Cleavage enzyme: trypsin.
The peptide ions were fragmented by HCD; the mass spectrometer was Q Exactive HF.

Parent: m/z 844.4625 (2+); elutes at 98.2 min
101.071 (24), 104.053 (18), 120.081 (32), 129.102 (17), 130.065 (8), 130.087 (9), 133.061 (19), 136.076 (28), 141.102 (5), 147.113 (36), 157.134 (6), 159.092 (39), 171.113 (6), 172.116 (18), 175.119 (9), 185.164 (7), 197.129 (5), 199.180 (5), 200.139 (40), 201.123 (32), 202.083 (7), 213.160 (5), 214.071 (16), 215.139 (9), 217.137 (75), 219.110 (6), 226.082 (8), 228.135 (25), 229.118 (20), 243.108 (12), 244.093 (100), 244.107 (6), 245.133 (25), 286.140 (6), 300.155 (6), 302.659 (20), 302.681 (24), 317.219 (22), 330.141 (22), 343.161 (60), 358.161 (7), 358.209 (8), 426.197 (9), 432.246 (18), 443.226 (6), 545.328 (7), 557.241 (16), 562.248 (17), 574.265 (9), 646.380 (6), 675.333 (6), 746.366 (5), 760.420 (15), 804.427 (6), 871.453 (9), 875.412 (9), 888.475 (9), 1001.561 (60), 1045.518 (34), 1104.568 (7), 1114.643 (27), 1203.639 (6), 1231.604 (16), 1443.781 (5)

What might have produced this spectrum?
MISNQILQNTIDGLK - 99%

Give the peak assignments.
101.071 [Imm-Q], 104.053 [Imm-M], 129.102 [y1-H2O], 130.087 [y1-NH3], 147.113 [y1], 217.137 [a2], 245.133 [b2], 286.140 [int. IDG], 317.219 [y3], 330.141 [int. SNQ], 432.246 [y4], 443.226 [int. ISNQ], 545.328 [y5], 557.241 [b5-NH3], 574.265 [b5], 646.380 [y6], 760.420 [y7], 871.453 [y8-NH3], 888.475 [y8], 1001.561 [y9], 1114.643 [y10], 1443.781 [y13]